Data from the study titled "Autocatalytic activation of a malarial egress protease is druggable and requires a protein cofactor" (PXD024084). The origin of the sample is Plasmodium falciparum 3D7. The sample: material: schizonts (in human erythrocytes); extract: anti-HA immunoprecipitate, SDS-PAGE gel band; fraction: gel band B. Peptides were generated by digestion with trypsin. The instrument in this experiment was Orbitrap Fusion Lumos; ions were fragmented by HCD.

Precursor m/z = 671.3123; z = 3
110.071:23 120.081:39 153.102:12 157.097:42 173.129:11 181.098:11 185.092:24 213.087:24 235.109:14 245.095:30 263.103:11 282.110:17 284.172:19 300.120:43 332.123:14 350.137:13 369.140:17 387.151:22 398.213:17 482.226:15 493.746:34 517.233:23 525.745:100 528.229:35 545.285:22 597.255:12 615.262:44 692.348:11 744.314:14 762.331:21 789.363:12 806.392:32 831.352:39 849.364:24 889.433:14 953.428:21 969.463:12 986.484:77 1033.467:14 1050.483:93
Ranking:
1. SPDSLDFSIPM(+15.99)NFFNHK (0.80)
2. PSDSLDFSIPM(+15.99)NFFNHK (0.15)
Two adjacent residues could be the other way round.
Measured neutral mass: 2010.915 Da
Matched peaks (best match):
ion	m/z
H immonium	110.071
F immonium	120.081
a2	157.097
b2	185.092
int. PD	213.087
int. FS	235.109
int. PM(+15.99)	245.095
int. DF	263.103
b3-H2O	282.110
y2	284.172
b3	300.120
int. DFS-H2O	332.123
int. DFS	350.137
b4-H2O	369.140
b4	387.151
y3	398.213
b5-H2O	482.226
y8-CH4SO^2	493.746
y8-NH3^2	517.233
y8^2	525.745
int. PDSLD	528.229
y4	545.285
b6-H2O	597.255
b6	615.262
y5	692.348
b7-H2O	744.314
b7	762.331
y6-NH3	789.363
y6	806.392
b8-H2O	831.352
b8	849.364
y7-CH4SO	889.433
y7	953.428
y8-CH4SO	986.484
y8-NH3	1033.467
y8	1050.483